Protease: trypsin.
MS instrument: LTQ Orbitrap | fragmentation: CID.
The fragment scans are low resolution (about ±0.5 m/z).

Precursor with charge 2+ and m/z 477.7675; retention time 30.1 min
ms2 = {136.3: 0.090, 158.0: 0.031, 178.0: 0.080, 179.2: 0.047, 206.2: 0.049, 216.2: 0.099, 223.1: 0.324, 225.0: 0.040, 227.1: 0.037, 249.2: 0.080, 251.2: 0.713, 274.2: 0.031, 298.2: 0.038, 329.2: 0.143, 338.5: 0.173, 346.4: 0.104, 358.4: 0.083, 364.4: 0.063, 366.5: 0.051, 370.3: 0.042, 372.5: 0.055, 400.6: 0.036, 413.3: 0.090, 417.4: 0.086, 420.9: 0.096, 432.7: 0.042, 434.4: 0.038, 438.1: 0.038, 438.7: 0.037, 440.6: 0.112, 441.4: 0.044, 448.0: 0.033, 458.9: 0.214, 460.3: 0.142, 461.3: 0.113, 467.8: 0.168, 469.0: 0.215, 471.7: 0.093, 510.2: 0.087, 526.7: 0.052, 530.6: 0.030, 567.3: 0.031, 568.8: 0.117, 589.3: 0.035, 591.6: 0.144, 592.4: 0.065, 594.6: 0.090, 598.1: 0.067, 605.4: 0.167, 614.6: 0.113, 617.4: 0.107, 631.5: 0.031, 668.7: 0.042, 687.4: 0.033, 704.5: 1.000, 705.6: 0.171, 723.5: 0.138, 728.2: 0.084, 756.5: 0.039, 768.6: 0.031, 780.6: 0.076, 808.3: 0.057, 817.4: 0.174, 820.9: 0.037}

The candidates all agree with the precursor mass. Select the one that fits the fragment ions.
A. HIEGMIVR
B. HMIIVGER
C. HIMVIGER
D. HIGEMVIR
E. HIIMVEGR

Choose E, HIIMVEGR. Matched b and y ions by option: 5 for A, 5 for B, 6 for C, 4 for D and 10 for E.

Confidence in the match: almost certain, 99%
Ion assignments: y(4) at 460.3; y(5) at 591.6; y(6) at 704.5; y(7) at 817.4; b(2) at 251.2; b(3) at 364.4; b(5) at 594.6; b(6) at 723.5; b(7) at 780.6; y(6)-NH3 at 687.4; b(3)-H2O at 346.4; a(2) at 223.1; p-H2O++ at 469.0; y(5) isotope at 592.4; y(6) isotope at 705.6